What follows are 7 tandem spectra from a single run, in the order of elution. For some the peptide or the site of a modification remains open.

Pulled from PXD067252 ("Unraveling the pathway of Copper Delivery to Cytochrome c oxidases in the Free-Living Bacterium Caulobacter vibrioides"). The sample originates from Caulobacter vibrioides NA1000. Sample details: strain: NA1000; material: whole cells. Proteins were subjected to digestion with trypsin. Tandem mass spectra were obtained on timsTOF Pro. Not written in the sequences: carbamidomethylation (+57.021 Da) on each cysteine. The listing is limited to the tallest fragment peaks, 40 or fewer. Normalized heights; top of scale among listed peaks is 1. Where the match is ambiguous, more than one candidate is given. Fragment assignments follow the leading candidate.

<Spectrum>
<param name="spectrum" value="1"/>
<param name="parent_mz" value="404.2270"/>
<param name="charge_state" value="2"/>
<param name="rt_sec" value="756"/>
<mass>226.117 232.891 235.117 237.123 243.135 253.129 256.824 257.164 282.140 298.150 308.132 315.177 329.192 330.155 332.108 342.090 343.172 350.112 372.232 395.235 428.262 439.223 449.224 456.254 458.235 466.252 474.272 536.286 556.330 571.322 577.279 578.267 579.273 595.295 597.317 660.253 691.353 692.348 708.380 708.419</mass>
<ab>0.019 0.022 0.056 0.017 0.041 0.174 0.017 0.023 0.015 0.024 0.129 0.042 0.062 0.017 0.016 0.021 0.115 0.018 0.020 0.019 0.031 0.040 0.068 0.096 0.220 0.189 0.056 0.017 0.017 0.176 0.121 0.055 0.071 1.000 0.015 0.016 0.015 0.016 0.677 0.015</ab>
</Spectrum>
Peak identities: 595.295 -> y5; 708.380 -> y6; 466.252 -> y4; 253.129 -> y2; 577.279 -> y5-H2O; 343.172 -> internal-EGR; 456.254 -> internal-LEGR; 449.224 -> y4-NH3; 235.117 -> y2-H2O; 578.267 -> y5-NH3; 243.135 -> internal-LE; 298.150 -> y5++; 691.353 -> y6-NH3
Peptide call: VLEGRPH, probability 0.98
Modifications: none
Elemental formula: C35H58N12O10
Error: -0.5 ppm
Bonds covered: 4 of 6
Neutral mass: 806.439 Da

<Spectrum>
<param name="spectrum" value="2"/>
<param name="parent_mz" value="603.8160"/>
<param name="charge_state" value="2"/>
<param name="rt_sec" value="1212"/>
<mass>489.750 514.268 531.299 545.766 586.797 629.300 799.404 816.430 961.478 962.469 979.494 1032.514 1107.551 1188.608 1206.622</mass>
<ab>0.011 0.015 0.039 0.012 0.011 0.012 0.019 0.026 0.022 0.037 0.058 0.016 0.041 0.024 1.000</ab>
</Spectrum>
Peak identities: 1206.622 -> p; 979.494 -> y8; 1107.551 -> y9; 531.299 -> y4; 962.469 -> y8-NH3; 816.430 -> y7; 961.478 -> y8-H2O; 799.404 -> y7-NH3; 1032.514 -> b9; 514.268 -> y4-NH3; 629.300 -> y5-NH3; 545.766 -> y9-NH3++
Peptide call: VQYGLDEARR, probability 0.99
Modifications: none
Elemental formula: C51H83N17O17
Error: +1.8 ppm
Bonds covered: 5 of 9
Neutral mass: 1205.617 Da

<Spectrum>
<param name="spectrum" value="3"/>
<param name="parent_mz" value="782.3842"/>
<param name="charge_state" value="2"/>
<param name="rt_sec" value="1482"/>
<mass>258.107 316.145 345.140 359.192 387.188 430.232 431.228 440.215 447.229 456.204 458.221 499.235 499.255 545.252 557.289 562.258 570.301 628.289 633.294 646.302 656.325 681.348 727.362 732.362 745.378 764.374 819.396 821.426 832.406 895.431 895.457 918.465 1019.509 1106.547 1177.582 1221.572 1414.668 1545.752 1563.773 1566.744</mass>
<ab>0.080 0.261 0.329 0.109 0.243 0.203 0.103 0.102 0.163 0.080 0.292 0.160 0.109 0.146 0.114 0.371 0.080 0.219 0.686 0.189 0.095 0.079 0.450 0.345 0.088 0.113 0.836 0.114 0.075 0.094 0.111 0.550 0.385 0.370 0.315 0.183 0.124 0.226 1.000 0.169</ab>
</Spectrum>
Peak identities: 819.396 -> y9; 633.294 -> y7; 918.465 -> y10; 727.362 -> b8-H2O; 1019.509 -> y11; 1106.547 -> y12; 732.362 -> y8; 345.140 -> internal-SDAA; 1177.582 -> y13; 458.221 -> b5; 316.145 -> b3; 387.188 -> b4; 628.289 -> b7-H2O; 430.232 -> a5; 646.302 -> b7; 447.229 -> y5; 545.252 -> b6; 359.192 -> a4; 440.215 -> b5-H2O; 745.378 -> b8; 258.107 -> internal-DAA; 832.406 -> b9
Peptide call: LSDAASTVSVGEGSAGR, probability 0.50; alternatively LSDAASTVSVADGSAGR, probability 0.40
The fragments do not clearly separate these candidates.
Neutral mass: 1562.754 Da

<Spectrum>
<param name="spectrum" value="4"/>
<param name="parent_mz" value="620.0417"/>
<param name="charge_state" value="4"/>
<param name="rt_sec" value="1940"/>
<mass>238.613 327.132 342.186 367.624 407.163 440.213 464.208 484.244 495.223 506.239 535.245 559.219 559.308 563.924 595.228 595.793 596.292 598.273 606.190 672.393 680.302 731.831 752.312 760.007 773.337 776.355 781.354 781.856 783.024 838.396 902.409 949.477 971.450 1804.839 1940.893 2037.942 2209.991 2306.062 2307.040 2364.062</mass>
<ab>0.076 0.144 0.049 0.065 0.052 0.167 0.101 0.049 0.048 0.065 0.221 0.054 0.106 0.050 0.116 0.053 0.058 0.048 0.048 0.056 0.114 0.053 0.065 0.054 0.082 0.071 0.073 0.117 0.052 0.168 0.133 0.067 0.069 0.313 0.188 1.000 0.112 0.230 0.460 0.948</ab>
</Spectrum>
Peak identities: 2037.942 -> y17; 2364.062 -> y21; 2307.040 -> y20; 535.245 -> y5; 1940.893 -> y16; 440.213 -> b5; 327.132 -> internal-GPGD; 781.856 -> y13++ 13C; 680.302 -> y6-H2O; 2209.991 -> y19; 464.208 -> y4; 781.354 -> y13++
Peptide call: IGPGDPHELNYRPEGFYASSDR, probability 0.90
Modifications: none
Elemental formula: C109H157N31O36
Error: -1.2 ppm
Bonds covered: 8 of 21
Neutral mass: 2476.138 Da

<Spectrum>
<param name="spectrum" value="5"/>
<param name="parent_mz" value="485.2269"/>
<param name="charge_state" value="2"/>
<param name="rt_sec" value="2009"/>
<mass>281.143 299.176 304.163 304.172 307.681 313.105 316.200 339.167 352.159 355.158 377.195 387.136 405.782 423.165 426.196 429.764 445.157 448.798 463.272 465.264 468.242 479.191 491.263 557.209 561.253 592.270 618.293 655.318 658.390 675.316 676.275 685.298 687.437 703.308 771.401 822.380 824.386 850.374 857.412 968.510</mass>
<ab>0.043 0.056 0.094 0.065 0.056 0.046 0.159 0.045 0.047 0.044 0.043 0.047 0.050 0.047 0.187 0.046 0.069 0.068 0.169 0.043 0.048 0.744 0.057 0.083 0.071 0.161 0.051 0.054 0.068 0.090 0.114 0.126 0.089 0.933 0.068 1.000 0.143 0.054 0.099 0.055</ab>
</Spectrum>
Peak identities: 822.380 -> y7; 479.191 -> y4; 463.272 -> a4; 592.270 -> y5; 675.316 -> y6; 491.263 -> b4
Peptide call: FFT[-18.0106]LGCDK, probability 0.90
Modifications: dehydration on T3
Elemental formula: C45H64N10O12S
Error: -3.4 ppm
Bonds covered: 4 of 7
Neutral mass: 968.439 Da

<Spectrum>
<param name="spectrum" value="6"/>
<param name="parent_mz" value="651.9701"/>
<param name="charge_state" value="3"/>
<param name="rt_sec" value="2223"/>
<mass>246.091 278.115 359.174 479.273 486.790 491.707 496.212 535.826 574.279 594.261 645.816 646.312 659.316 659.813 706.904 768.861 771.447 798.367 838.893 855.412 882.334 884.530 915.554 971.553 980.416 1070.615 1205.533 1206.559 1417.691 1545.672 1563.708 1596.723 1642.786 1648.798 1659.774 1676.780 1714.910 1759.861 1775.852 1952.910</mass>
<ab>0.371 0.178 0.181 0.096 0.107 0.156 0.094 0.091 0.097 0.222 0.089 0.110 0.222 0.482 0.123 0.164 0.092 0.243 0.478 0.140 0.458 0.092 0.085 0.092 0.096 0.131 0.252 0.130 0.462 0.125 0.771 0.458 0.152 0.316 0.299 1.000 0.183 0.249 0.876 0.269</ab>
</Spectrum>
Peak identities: 1676.780 -> b15; 1775.852 -> b16; 1563.708 -> b14; 838.893 -> b15++; 246.091 -> b2; 1648.798 -> a15; 1659.774 -> b15-NH3; 798.367 -> y14++; 359.174 -> b3; 278.115 -> y2; 1545.672 -> b14-H2O
Peptide call: MNIPVFHDDQHGTAIVC, probability 0.65
Neutral mass: 1952.888 Da

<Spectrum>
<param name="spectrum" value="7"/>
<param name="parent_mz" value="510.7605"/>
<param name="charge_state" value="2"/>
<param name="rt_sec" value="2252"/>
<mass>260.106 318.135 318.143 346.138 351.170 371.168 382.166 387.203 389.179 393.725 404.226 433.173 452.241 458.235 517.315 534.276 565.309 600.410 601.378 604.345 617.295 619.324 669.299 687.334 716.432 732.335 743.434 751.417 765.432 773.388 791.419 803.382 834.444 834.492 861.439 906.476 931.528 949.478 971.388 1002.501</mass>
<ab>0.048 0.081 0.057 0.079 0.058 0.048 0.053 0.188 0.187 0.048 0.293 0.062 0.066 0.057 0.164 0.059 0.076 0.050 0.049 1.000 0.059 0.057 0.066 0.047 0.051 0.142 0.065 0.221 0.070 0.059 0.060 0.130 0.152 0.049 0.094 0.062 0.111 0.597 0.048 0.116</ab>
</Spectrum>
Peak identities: 604.345 -> y5; 949.478 -> y8; 404.226 -> y3; 751.417 -> y6; 387.203 -> y3-NH3; 517.315 -> y4; 834.444 -> y7; 803.382 -> b7; 346.138 -> internal-DT[-18.0106]F; 433.173 -> internal-DT[-18.0106]FS; 617.295 -> b6; 534.276 -> internal-FSLW; 318.143 -> internal-T[-18.0106]FS
Peptide call: ADT[-18.0106]FSLWAK, probability 0.85
Modifications: dehydration on T3
Elemental formula: C49H69N11O13
Error: -1.2 ppm
Bonds covered: 7 of 8
Neutral mass: 1019.506 Da